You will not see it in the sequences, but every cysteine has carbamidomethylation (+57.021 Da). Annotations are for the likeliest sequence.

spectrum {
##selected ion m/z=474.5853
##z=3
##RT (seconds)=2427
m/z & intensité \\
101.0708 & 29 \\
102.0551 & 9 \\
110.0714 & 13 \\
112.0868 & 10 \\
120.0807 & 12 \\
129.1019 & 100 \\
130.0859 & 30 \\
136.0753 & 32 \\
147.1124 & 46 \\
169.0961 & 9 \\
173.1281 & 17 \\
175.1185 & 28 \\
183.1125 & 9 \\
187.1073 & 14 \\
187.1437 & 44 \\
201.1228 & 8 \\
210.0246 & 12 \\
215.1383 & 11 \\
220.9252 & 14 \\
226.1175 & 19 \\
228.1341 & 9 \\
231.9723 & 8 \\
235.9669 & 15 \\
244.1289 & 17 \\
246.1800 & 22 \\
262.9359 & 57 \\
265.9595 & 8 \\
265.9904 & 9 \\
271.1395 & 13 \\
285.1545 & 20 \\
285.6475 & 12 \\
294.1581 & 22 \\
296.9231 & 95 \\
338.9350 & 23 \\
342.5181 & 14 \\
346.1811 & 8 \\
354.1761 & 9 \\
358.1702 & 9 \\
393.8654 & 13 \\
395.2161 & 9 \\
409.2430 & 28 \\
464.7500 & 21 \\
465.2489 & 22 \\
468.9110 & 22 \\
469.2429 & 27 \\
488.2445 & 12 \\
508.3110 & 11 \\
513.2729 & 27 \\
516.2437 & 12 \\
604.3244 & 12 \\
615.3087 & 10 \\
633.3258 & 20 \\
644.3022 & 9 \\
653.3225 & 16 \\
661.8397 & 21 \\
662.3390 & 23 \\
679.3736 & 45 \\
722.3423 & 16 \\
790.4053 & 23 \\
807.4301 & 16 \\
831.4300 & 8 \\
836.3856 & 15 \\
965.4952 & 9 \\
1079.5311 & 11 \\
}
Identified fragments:
ion	m/z
y1 +K	147.11
y2 +V	246.18
y3 +Y	409.24
y4 +V	508.31
y6 +GN	679.37
y7 +Q	807.43
y9 +SA	965.50
y10 +N	1079.53
y11^2+ +K	604.32
y12^2+ +D	661.84
b6	615.31
y1-18	129.10
y1-17	130.09
y6-17	662.34
y7-17	790.41
y12-17^2+	653.32
a2	187.11
prec-17^3+	468.91
internal-GNV	271.14
internal-DKN	358.17
Q immonium	101.07
Y immonium	136.08
prec-17^3+ M+1	469.24
What it could be:
* VDKNSAQGNVYVK: near certain, 99%
Molecular formula: C61H100N18O21; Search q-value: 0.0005; Cleavage: one end was not made by the enzyme; Order not shown by the fragments: S5-A6, G8-N9

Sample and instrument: The study's record names Homo sapiens and Mus musculus. Protein digestion was performed with trypsin. The mass spectrometer used for acquisition was Q Exactive.